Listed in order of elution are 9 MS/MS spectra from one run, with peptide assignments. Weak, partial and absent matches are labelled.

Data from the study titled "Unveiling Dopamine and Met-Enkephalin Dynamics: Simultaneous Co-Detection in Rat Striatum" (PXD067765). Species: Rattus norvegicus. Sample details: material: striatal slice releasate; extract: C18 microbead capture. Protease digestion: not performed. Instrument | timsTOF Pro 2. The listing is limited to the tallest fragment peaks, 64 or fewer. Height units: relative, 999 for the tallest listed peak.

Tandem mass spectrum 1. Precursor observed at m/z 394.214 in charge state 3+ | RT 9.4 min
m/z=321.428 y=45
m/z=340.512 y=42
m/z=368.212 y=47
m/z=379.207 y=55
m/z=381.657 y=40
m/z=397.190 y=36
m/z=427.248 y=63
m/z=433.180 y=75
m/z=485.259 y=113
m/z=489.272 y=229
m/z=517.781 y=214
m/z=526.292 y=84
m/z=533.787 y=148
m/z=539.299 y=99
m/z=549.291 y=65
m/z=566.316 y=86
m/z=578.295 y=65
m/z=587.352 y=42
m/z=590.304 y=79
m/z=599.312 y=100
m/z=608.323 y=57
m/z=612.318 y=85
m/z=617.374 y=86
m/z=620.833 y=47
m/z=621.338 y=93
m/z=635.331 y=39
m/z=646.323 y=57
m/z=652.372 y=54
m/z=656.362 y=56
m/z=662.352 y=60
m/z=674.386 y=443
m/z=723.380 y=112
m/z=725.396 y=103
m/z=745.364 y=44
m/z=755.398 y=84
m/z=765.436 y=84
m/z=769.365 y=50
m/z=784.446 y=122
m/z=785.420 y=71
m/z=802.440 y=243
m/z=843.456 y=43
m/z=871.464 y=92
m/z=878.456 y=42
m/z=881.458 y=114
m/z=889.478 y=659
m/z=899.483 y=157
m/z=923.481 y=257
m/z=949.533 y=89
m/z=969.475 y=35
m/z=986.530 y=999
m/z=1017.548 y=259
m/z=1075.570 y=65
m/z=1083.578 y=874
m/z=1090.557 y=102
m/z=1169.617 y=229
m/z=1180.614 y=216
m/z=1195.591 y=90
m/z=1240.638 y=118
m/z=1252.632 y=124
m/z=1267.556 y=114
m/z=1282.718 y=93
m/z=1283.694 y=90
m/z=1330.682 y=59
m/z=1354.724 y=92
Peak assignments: {"489.272": "y5+", "617.374": "y6+", "674.386": "y7+", "802.440": "y8+", "889.478": "y9+", "986.530": "y10+", "1083.578": "y11+", "1075.570": "b11+", "656.362": "y7-H2O+", "784.446": "y8-H2O+", "785.420": "y8-NH3+", "871.464": "y9-H2O+", "485.259": "y10-NH3++", "533.787": "y11-NH3++", "1180.614": "precursor+"}
Interpretation: PPPSQGKGRGLS, probability 0.99
Matched intensity: 51% | Bonds covered: 8 of 11 | Precursor neutral mass: 1179.620 Da

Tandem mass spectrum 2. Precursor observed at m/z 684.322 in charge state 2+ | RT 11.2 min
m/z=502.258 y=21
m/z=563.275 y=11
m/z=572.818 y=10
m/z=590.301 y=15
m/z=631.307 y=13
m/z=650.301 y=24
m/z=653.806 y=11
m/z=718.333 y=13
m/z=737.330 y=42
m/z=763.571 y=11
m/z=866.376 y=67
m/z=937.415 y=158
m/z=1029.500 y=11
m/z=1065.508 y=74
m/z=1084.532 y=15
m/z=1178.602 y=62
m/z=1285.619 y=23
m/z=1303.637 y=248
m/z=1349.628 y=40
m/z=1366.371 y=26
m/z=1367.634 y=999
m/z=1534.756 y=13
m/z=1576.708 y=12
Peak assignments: {"563.275": "y5+", "650.301": "y6+", "737.330": "y7+", "866.376": "y8+", "937.415": "y9+", "1065.508": "y10+", "1178.602": "y11+", "502.258": "b4+", "631.307": "b5+", "718.333": "b6+", "1367.634": "precursor+"}
Interpretation: [+42.0106]-M[+15.9949]LKAESSGERTT, probability 0.99
Matched intensity: 77% | Bonds covered: 7 of 11 | Precursor neutral mass: 1366.629 Da

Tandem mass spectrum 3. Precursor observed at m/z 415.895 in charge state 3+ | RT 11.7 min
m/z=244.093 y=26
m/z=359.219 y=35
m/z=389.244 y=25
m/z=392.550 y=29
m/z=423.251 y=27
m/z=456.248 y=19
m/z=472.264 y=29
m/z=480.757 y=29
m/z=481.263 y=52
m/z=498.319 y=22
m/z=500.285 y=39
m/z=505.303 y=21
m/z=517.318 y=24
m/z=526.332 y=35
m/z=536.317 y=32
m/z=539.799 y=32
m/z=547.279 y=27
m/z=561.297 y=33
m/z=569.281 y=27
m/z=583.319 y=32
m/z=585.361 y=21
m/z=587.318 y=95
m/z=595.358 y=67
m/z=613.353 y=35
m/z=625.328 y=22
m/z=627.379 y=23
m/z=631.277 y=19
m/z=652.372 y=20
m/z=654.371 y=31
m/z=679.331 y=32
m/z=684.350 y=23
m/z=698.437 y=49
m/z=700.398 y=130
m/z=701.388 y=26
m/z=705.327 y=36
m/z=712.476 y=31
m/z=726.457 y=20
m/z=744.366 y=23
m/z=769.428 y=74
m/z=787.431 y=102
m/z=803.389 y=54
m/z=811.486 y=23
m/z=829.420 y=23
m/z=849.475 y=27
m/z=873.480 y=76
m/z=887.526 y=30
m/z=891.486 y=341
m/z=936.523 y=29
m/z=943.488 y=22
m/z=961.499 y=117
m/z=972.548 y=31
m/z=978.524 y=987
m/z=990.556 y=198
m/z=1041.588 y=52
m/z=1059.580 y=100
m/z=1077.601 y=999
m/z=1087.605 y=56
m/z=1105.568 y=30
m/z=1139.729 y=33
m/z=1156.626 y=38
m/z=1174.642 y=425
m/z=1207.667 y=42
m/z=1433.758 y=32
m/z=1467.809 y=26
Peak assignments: {"517.318": "y4+", "359.219": "y6++", "891.486": "y8+", "978.524": "y9+", "1077.601": "y10+", "1174.642": "y11+", "500.285": "y4-NH3+", "587.318": "y5-NH3+", "700.398": "y6-NH3+", "787.431": "y7-NH3+", "873.480": "y8-H2O+", "961.499": "y9-NH3+", "480.757": "y9-H2O++", "1059.580": "y10-H2O+", "1156.626": "y11-H2O+"}
Interpretation: APVSSSLSVRRS, probability 0.95
Matched intensity: 67% | Bonds covered: 6 of 11 | Precursor neutral mass: 1244.663 Da

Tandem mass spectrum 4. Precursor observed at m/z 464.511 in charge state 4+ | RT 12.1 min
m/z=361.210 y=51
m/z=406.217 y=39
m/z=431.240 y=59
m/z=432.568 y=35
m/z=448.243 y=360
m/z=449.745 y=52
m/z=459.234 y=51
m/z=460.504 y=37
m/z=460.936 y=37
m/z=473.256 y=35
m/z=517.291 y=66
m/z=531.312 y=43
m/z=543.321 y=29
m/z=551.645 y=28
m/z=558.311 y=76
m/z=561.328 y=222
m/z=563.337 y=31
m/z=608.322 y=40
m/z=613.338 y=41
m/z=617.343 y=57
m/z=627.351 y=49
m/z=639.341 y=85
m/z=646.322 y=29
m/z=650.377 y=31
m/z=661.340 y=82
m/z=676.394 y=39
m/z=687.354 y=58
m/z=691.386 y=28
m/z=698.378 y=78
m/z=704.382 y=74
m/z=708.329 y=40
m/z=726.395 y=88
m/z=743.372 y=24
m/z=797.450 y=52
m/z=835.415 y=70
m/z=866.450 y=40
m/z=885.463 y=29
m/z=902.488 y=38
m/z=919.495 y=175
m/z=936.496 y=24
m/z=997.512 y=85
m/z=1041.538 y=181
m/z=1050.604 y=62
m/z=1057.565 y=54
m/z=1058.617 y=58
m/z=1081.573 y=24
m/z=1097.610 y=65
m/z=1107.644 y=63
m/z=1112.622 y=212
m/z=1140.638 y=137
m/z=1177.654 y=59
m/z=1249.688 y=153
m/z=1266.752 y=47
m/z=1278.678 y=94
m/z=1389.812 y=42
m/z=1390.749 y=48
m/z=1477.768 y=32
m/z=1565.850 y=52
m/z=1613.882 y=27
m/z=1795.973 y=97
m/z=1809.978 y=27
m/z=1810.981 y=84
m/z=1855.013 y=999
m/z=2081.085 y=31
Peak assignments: {"361.210": "y3+", "448.243": "y4+", "561.328": "y5+", "698.378": "y6+", "797.450": "y7+", "1050.604": "y9+", "704.382": "b5+", "902.488": "b7+", "1058.617": "b8+", "431.240": "y4-NH3+", "543.321": "y5-H2O+", "936.496": "y8-NH3+", "517.291": "y9-NH3++", "459.234": "b3-NH3+", "558.311": "b4-NH3+", "687.354": "b5-NH3+", "885.463": "b7-NH3+", "1041.538": "b8-NH3+", "1140.638": "b9-NH3+", "639.341": "b10-NH3++", "1389.812": "b11-H2O+", "1390.749": "b11-NH3+", "1477.768": "b12-NH3+", "1855.013": "precursor+"}
Interpretation: RRYVETPRVHISSVR, probability 0.99
Matched intensity: 55% | Bonds covered: 8 of 14 | Precursor neutral mass: 1854.015 Da

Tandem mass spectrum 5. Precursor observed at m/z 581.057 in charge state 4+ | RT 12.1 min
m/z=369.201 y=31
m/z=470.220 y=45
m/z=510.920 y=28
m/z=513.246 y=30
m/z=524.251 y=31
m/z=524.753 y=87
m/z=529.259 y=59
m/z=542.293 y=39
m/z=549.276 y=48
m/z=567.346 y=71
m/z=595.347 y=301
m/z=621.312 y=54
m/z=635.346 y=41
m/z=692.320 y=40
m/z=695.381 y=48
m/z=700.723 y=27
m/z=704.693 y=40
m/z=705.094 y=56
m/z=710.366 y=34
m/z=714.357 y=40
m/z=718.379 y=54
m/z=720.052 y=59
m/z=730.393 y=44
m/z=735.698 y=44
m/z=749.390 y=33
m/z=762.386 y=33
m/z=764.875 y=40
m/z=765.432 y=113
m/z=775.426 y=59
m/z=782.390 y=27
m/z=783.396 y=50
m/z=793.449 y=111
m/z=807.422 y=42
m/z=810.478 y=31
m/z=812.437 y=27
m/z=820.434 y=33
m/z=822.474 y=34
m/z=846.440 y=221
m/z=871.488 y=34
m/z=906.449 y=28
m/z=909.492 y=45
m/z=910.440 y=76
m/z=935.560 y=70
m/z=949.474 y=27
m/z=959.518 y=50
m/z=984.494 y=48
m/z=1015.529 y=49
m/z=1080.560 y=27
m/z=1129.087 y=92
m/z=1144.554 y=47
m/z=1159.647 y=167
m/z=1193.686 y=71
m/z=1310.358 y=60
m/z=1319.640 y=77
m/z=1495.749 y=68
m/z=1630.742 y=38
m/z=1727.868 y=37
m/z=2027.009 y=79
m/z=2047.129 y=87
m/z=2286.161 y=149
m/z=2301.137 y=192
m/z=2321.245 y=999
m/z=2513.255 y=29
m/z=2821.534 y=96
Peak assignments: {"635.346": "y5+", "782.390": "y6+", "910.440": "y7+", "524.251": "y8++", "1144.554": "y9+", "764.875": "y12++", "595.347": "b5+", "793.449": "b7+", "2027.009": "b17+", "718.379": "y6-CH4SO+", "846.440": "y7-CH4SO+", "1080.560": "y9-CH4SO+", "692.320": "y11-NH3++", "775.426": "b7-H2O+", "1159.647": "b10-H2O+"}
Interpretation: VLRPEPTKQQPHQM[+15.9949]RPSLY, probability 0.90
Matched intensity: 27% | Bonds covered: 8 of 18 | Precursor neutral mass: 2320.199 Da

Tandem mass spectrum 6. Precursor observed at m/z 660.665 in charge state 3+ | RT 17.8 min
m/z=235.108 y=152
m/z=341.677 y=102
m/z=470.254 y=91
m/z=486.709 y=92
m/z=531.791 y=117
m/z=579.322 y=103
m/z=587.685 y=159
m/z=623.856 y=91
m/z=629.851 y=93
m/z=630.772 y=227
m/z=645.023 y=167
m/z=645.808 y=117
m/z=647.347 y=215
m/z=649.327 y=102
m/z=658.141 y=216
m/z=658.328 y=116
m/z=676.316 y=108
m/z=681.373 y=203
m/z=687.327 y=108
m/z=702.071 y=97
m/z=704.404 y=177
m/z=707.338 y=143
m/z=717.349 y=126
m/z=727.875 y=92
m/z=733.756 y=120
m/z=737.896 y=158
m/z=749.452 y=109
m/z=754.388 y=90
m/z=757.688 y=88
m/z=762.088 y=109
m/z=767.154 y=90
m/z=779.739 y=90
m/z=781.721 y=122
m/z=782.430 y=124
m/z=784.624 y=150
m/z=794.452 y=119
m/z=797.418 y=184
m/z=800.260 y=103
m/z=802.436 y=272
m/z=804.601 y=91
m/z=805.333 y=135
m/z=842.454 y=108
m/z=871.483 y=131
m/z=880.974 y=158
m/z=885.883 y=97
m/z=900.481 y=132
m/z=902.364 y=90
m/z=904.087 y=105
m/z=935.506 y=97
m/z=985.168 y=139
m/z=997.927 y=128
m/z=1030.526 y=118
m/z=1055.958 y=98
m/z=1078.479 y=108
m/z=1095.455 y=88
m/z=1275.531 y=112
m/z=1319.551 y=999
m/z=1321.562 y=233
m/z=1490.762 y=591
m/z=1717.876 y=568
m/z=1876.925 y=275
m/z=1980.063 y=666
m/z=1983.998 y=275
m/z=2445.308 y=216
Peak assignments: {"704.404": "y6+", "531.791": "y9++", "623.856": "y11++", "681.373": "y12++", "1490.762": "y13+", "802.436": "y14++", "1717.876": "y15+", "805.333": "b7+", "579.322": "y10-H2O++", "235.108": "a2+"}
Interpretation: DFNLEDALKETSSVKQR, probability 0.95
Matched intensity: 22% | Bonds covered: 8 of 16 | Precursor neutral mass: 1978.973 Da

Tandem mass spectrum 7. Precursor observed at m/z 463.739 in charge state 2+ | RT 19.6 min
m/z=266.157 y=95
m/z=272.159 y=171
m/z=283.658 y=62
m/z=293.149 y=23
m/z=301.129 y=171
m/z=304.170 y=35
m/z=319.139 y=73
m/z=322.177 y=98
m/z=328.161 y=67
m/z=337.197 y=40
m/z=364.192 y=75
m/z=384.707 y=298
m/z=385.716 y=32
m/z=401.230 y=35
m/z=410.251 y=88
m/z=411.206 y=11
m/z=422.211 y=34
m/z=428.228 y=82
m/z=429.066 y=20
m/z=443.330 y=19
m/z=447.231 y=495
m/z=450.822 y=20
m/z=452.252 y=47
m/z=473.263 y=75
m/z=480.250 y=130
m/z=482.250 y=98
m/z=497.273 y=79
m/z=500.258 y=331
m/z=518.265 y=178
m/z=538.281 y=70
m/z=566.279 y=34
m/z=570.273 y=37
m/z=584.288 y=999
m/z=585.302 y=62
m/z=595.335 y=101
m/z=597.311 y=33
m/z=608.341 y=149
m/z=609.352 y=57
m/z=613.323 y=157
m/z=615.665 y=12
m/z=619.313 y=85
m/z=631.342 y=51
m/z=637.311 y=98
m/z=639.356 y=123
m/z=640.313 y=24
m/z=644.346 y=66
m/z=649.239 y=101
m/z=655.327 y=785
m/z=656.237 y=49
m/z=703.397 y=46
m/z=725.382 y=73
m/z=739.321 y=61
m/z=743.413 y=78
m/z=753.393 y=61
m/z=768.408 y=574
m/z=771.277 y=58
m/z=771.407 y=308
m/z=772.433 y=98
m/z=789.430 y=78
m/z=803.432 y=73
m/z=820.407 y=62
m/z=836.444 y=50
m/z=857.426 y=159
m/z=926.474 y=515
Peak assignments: {"319.139": "y2+", "447.231": "y3+", "584.288": "y4+", "655.327": "y5+", "328.161": "y5++", "768.408": "y6+", "384.707": "y6++", "272.159": "b3+", "480.250": "b5+", "608.341": "b6+", "771.407": "b7+", "301.129": "y2-H2O+", "566.279": "y4-H2O+", "753.393": "b7-H2O+", "452.252": "a5+", "743.413": "a7+", "926.474": "precursor+", "266.157": "internal HK", "337.197": "internal AHK", "500.258": "internal AHKY", "609.352": "b6+ isotope"}
Interpretation: SALAHKYH, probability 0.98
Matched intensity: 65% | Bonds covered: 6 of 7 | Precursor neutral mass: 925.463 Da

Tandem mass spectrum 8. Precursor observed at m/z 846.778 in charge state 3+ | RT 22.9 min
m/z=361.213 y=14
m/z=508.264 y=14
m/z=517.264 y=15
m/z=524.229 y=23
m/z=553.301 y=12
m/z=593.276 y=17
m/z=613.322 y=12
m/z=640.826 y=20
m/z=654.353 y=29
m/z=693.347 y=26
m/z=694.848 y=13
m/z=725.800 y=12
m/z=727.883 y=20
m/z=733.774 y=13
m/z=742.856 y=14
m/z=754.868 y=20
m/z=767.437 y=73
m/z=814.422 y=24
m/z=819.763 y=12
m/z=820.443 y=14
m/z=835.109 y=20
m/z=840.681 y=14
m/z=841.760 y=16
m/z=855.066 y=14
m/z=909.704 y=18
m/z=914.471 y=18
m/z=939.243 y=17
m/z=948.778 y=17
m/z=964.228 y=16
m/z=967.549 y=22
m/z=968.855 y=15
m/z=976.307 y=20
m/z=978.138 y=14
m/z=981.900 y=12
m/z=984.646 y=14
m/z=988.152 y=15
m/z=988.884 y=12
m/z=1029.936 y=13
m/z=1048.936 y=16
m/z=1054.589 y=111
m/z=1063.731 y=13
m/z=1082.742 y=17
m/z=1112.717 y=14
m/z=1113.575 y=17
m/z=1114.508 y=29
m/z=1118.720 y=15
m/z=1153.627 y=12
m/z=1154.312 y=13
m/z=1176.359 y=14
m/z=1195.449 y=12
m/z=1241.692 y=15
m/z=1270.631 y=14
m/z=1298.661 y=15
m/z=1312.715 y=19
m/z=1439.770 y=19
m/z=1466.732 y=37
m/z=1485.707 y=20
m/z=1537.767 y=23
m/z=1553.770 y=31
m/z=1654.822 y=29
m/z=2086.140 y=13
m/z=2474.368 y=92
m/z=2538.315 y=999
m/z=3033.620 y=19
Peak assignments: {"553.301": "y4+", "654.353": "y5+", "767.437": "y6+", "967.549": "y8+", "1054.589": "y9+", "1153.627": "y10+", "2086.140": "y19+", "814.422": "y22+++", "524.229": "b5+", "1114.508": "b10+", "1298.661": "b12+", "693.347": "b13++", "742.856": "b14++", "640.826": "b12-H2O++", "1466.732": "b14-H2O+", "1553.770": "b15-H2O+", "1654.822": "b16-H2O+", "2538.315": "precursor+"}
Interpretation: PAM[+15.9949]HASLDKFLASVSTVLTSKYR, probability 0.90
Matched intensity: 66% | Bonds covered: 11 of 22 | Precursor neutral mass: 2537.312 Da

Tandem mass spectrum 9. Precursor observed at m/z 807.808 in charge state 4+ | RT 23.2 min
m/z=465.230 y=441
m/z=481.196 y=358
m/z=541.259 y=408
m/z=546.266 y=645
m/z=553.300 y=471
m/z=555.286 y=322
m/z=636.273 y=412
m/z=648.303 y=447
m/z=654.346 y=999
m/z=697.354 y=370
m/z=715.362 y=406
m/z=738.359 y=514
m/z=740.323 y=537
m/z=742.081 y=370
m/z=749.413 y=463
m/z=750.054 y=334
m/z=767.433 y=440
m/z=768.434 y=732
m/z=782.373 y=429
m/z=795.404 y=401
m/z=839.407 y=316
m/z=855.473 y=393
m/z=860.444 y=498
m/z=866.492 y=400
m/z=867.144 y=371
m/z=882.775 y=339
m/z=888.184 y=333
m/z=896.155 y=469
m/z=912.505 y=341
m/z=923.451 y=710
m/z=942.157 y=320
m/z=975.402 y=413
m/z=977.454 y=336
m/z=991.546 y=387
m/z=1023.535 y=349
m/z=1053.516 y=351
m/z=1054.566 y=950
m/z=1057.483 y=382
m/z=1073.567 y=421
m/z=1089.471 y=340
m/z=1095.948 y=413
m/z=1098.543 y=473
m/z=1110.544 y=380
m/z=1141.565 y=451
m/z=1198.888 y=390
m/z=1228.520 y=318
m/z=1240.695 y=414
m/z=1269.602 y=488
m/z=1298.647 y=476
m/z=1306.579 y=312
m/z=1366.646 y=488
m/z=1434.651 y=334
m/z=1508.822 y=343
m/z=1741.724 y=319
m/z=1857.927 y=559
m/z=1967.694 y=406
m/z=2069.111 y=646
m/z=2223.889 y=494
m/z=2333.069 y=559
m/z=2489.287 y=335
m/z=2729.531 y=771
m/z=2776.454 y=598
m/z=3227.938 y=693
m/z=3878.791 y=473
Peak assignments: none made
Interpretation: none found
Precursor neutral mass: 3227.203 Da